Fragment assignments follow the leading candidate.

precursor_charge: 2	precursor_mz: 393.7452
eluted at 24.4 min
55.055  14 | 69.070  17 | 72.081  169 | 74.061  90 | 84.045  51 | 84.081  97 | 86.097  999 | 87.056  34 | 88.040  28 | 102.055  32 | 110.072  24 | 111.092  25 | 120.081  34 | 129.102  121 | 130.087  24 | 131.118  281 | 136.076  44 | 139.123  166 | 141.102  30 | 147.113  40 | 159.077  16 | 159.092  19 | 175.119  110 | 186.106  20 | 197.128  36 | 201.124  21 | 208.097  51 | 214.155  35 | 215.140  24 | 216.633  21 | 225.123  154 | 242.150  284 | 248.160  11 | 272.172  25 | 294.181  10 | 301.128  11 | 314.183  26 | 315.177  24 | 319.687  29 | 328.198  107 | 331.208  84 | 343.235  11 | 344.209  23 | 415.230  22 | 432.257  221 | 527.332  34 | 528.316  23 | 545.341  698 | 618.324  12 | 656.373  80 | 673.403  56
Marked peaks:
* 86.097 = imm. L/I
* 545.341 = y5
* 242.150 = b2
* 432.257 = y4
* 72.081 = imm. V
* 225.123 = b2-17
* 175.119 = y1
* 328.198 = y6-18(2+)
* 74.061 = imm. T
* 331.208 = y3
* 656.373 = y6-17
* 673.403 = y6
* 84.045 = imm. Q-17
* 197.128 = int LT-18
* 214.155 = a2
* 527.332 = y5-18
* 314.183 = y3-17
* 215.140 = int LT
* 528.316 = y5-17
* 415.230 = y4-17
* 216.633 = y4(2+)
* 159.077 = int TG
Sequences that fit:
1. LQLTGVR (prob. 99%)
Modifications: none
Calculated mass: 785.4759 Da
Precursor error: -0.1 ppm
Neutral mass: 785.476 Da

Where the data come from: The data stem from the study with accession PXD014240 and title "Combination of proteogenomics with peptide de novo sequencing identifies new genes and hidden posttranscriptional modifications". The sample derives from Sordaria macrospora. Sample details: strain: R19027 (wild type); genotype: wild type; genome: PRJNA391581; material: mycelium; time: 7 days; medium: BMM liquid medium; method: trypsin digestion, pH 8. Proteins were proteolysed with trypsin.